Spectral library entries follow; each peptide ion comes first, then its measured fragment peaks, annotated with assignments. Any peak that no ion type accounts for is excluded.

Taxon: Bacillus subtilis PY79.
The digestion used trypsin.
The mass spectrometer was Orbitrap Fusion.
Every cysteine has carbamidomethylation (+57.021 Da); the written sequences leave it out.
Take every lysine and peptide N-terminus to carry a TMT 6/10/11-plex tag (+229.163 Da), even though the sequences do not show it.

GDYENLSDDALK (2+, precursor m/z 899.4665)
[
136.076	18 imm(Y)
230.171	100 tag ion
287.193	9 b1
376.277	65 y1
402.220	74 b2
487.273	5 y7-NH3^2
489.361	18 y2
537.288	12 a3
560.398	49 y3
565.283	19 b3
666.332	22 a4
675.425	25 y4
694.326	44 b4
780.374	14 a5
790.452	9 y5
808.369	60 b5
877.483	19 y6
893.458	16 a6
921.453	17 b6
990.570	8 y7
1008.483	11 b7
1104.612	6 y8
1105.506	5 b8-H2O
1123.511	17 b8
1220.526	6 b9-H2O
1238.539	49 b9
1309.576	15 b10
1396.718	5 y10
1422.660	5 b11
]
Conf.: 99%

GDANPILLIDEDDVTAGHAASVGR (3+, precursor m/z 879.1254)
[
110.072	8 imm(H)
175.119	5 y1
199.181	3 IL-CO internal
227.176	2 IL internal
229.119	2 ID internal
230.171	19 tag ion
245.078	3 DE internal
266.125	2 AGH internal
349.192	2 y7^2
360.105	2 DED internal
402.220	7 b2
418.242	3 y4
473.257	7 b3
475.132	2 DEDD internal
489.280	6 y5
559.305	4 a4
560.317	10 y6
587.301	100 b4
684.354	28 b5
697.377	4 y7
754.398	10 y8
769.443	23 a6
797.438	43 b6
825.435	11 y9
882.528	3 a7
910.522	29 b7
926.483	16 y10
1023.606	9 b8
1025.551	10 y11
1140.578	10 y12
1255.605	6 y13
1366.632	3 y14-H2O
1384.649	5 y14
1499.673	9 y15
1612.755	2 y16
]
Conf.: 99%

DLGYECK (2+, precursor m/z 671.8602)
[
136.076	7 imm(Y)
230.171	100 tag ion
345.198	72 b1
376.277	55 y1
430.288	16 a2
458.283	20 b2
487.310	6 a3
515.304	30 b3
536.308	32 y2
650.373	23 a4
665.351	20 y3
678.368	28 b4
779.416	13 a5
807.411	34 b5
828.415	13 y4
885.436	35 y5
939.447	10 a6
967.443	10 b6
998.520	41 y6
]
Conf.: 99%

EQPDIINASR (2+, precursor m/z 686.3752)
[
112.087	5 imm(R-NH3)
158.093	14 y1-NH3
175.119	38 y1
213.088	17 PD internal
228.135	6 IN internal
230.171	65 tag ion
245.125	8 y2-NH3
262.152	5 y2
316.163	4 y3-NH3
326.172	15 PDI internal
331.219	25 a1
333.189	6 y3
359.214	46 b1
430.206	11 y4-NH3
439.256	5 PDII internal
447.232	7 y4
459.278	19 a2
487.273	42 b2
560.317	9 y5
673.402	69 y6
682.328	4 b4-NH3
699.353	100 b4
771.402	4 y7-NH3
784.442	6 a5
788.428	6 y7
812.438	46 b5
868.453	4 y8-NH3
885.481	44 y8
925.521	15 b6
995.529	6 y9-H2O
996.515	10 y9-NH3
1013.540	19 y9
1039.564	10 b7
]
Conf.: 99%

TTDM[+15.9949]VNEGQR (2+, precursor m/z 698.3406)
[
158.093	8 y1-NH3
175.120	32 y1
230.171	39 tag ion
286.152	7 y2-NH3
303.224	12 a1
331.219	17 b1
343.174	9 y3-NH3
360.201	47 y3
432.267	10 b2
519.300	31 a3
547.295	85 b3
586.260	9 y5-NH3
603.287	8 y5
685.328	9 y6-NH3
694.331	12 b4
702.356	16 y6
729.401	27 b5-CH4SO
785.393	100 y7-CH4SO
843.444	32 b6-CH4SO
900.421	15 y8-CH4SO
972.486	33 b7-CH4SO
1001.467	33 y9-CH4SO
1029.507	16 b8-CH4SO
]
Conf.: 99%